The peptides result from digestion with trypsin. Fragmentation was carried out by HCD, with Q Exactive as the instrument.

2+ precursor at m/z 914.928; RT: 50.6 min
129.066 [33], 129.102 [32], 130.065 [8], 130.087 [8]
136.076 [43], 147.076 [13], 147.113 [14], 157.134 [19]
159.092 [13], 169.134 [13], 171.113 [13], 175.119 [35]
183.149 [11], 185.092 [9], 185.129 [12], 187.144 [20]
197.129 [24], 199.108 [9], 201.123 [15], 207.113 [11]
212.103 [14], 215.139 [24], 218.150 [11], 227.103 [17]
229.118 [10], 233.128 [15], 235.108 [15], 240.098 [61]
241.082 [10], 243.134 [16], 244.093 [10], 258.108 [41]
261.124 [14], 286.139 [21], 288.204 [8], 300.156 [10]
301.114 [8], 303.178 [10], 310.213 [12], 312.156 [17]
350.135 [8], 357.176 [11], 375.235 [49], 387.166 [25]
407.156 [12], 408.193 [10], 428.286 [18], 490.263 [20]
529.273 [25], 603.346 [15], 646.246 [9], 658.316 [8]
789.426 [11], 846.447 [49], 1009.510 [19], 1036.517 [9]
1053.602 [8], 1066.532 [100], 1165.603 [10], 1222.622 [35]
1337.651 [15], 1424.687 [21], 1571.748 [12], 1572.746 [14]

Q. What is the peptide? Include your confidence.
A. EQFSDGVGYGWIDSLR (prob. 0.99)

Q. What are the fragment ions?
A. 136.08 = imm(Y) | 159.09 = imm(W) | 175.12 = y1 | 201.12 = internal SL | 207.11 = internal FS-CO | 229.12 = internal ID | 235.11 = internal FS | 240.10 = b2-H2O | 241.08 = b2-NH3 | 258.11 = b2 | 288.20 = y2 | 350.14 = internal FSD | 375.24 = y3 | 387.17 = b3-H2O | 407.16 = internal FSDG | 490.26 = y4 | 603.35 = y5 | 646.25 = b6-H2O | 789.43 = y6 | 846.45 = y7 | 1009.51 = y8 | 1066.53 = y9 | 1165.60 = y10 | 1222.62 = y11 | 1337.65 = y12 | 1424.69 = y13 | 1571.75 = y14 | 1572.75 = y14 M+1

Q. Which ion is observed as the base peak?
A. The peak at m/z 1066.532 is the ion y9, which here means the last 9 residues (GYGWIDSLR), charge 1+.

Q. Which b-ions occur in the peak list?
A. b2.

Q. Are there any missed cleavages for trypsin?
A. Zero.

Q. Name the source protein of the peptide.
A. asparagine synthase (glutamine-hydrolyzing) (asnB, B6EHL2), residues 451 to 466.